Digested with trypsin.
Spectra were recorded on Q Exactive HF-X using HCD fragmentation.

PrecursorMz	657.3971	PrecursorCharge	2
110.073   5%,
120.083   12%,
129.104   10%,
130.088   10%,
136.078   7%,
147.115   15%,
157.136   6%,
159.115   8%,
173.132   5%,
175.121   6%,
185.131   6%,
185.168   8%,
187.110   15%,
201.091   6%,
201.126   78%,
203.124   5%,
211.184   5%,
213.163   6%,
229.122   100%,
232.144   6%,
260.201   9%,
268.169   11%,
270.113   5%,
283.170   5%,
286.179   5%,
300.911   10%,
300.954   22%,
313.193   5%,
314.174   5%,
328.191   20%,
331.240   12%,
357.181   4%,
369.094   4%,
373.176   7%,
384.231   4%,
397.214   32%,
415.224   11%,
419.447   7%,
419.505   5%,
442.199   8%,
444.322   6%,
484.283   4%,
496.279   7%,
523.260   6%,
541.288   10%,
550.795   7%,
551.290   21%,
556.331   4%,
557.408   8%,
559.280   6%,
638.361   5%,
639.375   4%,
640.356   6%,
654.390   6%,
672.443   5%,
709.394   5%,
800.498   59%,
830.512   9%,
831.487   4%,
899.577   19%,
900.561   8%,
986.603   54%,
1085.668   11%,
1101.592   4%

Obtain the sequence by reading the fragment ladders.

A neutral mass of 1312.780 Da follows from the precursor at m/z 657.3971 with charge 2+.

Reading from the C-terminal end, the y series starts at water plus a proton (19.018):
y1 147.115: +128.097 = K
y2 260.201: +113.086 = L/I
y3 331.240: +71.039 = A
y4 444.322: +113.082 = L/I
y5 557.408: +113.086 = L/I
y6 672.443: +115.035 = D
y? 800.498: +128.055 = a gap that could be Q, or A + G
y? 899.577: +99.079 = V
y? 986.603: +87.026 = S
y? 1085.668: +99.065 = V
The whole peptide (MH+) lies 228.12 above the last y ion, matching a gap that could be D + L/I, or E + V

For the b series, read from the N-terminus and start from a proton (1.007):
b2 229.122: +228.115 = a gap that could be D + L/I, or E + V
b3 328.191: +99.069 = V
b4 415.224: +87.033 = S

Putting the steps together: [gap 228.115]VSV[gap 128.055]DLLALK. This is not a full sequence. L stands for leucine or isoleucine, which have the same mass.

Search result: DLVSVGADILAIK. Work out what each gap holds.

- DL: calculated 228.111, observed 228.115
- GA: calculated 128.059, observed 128.055
Total: 1312.760 Da calculated, 1312.780 Da from the precursor.

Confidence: very high, 99%
Peak identities:
129.10  y1-H2O
130.09  y1-NH3
147.12  y1
157.14  int. LA-CO
159.12  int. VS-CO
185.13  int. LA
185.17  int. LV-CO
187.11  int. VS
201.13  a2
213.16  int. LV
229.12  b2
260.20  y2
268.17  int. VSV-H2O
286.18  int. VSV
328.19  b3
331.24  y3
357.18  int. GADI
397.21  b4-H2O
415.22  b4
444.32  y4
496.28  b5-H2O
557.41  y5
672.44  y6
800.50  y8
899.58  y9
986.60  y10
1085.67  y11